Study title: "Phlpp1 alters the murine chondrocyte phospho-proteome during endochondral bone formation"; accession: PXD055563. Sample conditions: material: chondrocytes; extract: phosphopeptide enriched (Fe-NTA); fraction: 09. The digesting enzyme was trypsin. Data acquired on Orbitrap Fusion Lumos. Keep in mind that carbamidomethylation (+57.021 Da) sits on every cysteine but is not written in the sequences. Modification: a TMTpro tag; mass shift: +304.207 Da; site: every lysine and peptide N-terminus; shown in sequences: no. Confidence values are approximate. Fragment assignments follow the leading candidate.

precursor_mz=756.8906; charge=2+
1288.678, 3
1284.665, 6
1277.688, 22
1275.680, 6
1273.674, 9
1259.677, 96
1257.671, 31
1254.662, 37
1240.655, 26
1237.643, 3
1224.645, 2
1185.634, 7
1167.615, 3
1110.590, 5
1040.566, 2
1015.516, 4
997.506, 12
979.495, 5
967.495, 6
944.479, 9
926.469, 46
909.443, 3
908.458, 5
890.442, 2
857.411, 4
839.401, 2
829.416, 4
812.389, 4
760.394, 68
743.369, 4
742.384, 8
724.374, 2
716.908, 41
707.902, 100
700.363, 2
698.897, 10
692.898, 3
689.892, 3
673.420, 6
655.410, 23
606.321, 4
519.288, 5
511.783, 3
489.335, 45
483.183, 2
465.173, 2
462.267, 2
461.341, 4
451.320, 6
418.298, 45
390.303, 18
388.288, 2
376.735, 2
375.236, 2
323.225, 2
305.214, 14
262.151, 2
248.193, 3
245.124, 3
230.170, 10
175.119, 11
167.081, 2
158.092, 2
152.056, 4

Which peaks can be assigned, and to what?
precursor-H3PO4++ at 707.902, y(8) at 760.394, y(10)-H3PO4 at 926.469, b(1) at 418.298, b(2) at 489.335, b(4)-H3PO4 at 655.410, a(1) at 390.303, whole tag at 305.214, y(11)-H3PO4 at 997.506, y(1) at 175.119, y(8)-H2O at 742.384, y(5) at 519.288, y(6) at 606.321, a(2) at 461.341, y(8)-NH3 at 743.369, y(9)-H3PO4 at 829.416, y(2)-NH3 at 245.124, y(1)-NH3 at 158.092, y(2) at 262.151, b(9)-H3PO4 at 1040.566, y(4) at 462.267, y(3) at 375.236

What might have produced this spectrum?
* LAPS(ph)PGSGSLSR - almost certain

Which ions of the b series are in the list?
b1 and b2.

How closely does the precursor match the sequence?
Theoretical m/z = 756.8908, thus error = -0.2 ppm.